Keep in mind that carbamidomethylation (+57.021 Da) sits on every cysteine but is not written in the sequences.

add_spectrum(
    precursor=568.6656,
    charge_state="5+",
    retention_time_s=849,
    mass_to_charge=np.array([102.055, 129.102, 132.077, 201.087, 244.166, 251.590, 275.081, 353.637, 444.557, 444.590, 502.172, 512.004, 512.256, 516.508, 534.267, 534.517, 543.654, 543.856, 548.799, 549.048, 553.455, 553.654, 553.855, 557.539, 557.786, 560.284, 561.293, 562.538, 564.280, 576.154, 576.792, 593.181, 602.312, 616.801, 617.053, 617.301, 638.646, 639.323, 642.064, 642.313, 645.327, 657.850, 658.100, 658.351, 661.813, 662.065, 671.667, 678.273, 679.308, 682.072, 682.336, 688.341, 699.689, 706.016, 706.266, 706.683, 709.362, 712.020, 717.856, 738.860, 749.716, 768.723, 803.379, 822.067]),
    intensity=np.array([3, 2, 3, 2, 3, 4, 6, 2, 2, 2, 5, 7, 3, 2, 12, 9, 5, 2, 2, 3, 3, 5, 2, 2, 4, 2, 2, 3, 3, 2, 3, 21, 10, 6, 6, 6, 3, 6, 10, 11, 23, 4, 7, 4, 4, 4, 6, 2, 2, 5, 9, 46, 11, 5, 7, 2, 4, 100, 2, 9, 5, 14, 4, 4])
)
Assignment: NCTCGLAEELEKEKSREQMSSQPK 0.90
PTMs: only the fixed ones; Formula: C113H191N35O44S3; Calculated mass: 2838.2946 Da; Error: -1.1 ppm; Matched intensity: 53%; Cleavages seen: 10 of 23; From protein: Anamorsin (CIAPIN1, Q6FI81)
Matched peaks:
712.020 → y(18)+++
688.341 → y(17)+++
645.327 → y(16)+++
593.181 → b(5)+
768.723 → y(20)+++
602.312 → y(15)+++
706.266 → b(6)+
275.081 → b(2)+
749.716 → y(19)+++
822.067 → y(21)+++
244.166 → y(2)+
102.055 → imm. E
717.856 → y(12)++
129.102 → y(1)-H2O+
576.154 → b(5)-NH3+
201.087 → int. AE
678.273 → a(6)+

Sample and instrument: The sample derives from Homo sapiens. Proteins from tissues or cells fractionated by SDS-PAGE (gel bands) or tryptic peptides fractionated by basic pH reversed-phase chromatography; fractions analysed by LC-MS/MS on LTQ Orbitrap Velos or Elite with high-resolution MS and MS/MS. Experimental condition: clinical group: histologically normal; time: fetal; material: ovary; extract: basic reversed-phase peptide fractionation; method: basic reversed-phase fractionation, LTQ Orbitrap Velos; fraction: 20. The protease here was trypsin. Ion dissociation was performed by HCD.